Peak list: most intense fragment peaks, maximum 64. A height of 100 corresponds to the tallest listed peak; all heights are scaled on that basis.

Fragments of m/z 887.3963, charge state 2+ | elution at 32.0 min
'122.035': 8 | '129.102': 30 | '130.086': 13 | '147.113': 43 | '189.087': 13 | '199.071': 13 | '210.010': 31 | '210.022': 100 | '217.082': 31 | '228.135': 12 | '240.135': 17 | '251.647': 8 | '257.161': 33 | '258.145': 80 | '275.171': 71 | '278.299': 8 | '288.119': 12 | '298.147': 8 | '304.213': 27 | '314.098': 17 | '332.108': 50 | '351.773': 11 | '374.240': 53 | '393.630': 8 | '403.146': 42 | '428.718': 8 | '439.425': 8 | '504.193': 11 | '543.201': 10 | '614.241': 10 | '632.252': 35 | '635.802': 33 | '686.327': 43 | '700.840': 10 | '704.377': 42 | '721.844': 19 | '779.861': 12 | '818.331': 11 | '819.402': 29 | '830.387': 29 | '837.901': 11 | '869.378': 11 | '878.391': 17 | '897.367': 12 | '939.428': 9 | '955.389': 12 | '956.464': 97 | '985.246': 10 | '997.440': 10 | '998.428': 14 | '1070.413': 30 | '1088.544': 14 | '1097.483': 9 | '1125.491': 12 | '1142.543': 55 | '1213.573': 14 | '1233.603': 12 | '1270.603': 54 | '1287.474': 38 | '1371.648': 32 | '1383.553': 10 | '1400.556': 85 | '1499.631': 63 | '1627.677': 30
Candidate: DTDATGAWHDC[Carbamidomethyl]GIVQK
Estimated probability: 0.99
PTMs: carbamidomethylation on C11
Formula: C74H112N22O27S
Monoisotopic mass: 1772.7788 Da
Intensity explained: 76%
Bond coverage: 13 of 15
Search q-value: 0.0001
Source protein: Delta-aminolevulinic acid dehydratase (hemB, P77969)
Protein's organism: Synechocystis sp.
Neutral mass: 1772.778 Da
Order taken from the database: D1-T2, C11-G12
Peaks accounted for:
ion	m/z
y1-H2O	129.10
y1-NH3	130.09
y1	147.11
a2	189.09
b2-H2O	199.07
b2	217.08
internal VQ	228.14
y2-H2O	257.16
y2-NH3	258.15
y2	275.17
internal TDA	288.12
b3-H2O	314.10
b3	332.11
y3	374.24
b4	403.15
b5	504.19
b6-H2O	543.20
b7-H2O	614.24
b7	632.25
y11²⁺	635.80
y12²⁺	686.33
y6	704.38
y13²⁺	721.84
b8	818.33
y7	819.40
precursor-H2O²⁺	878.39
y8-NH3	939.43
b9	955.39
y8	956.46
b10	1070.41
y9	1142.54
y10	1213.57
y11	1270.60
b12	1287.47
y12	1371.65
b13	1400.56
b14	1499.63
b15	1627.68

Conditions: The sample originates from Synechocystis sp. PCC 6803 substr. GT-I. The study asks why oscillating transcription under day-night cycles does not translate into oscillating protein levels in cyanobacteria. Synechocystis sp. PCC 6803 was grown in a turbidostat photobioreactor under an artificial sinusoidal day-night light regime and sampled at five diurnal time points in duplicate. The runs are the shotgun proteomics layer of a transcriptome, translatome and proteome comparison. Sample details: strain: PCC 6803 substrain GT-I; material: cells; medium: BG-11; setting: turbidostat photobioreactor, artificial day-night light regime, 7% CO2. The proteins were cleaved with trypsin. Spectra were recorded on Q Exactive HF using HCD fragmentation.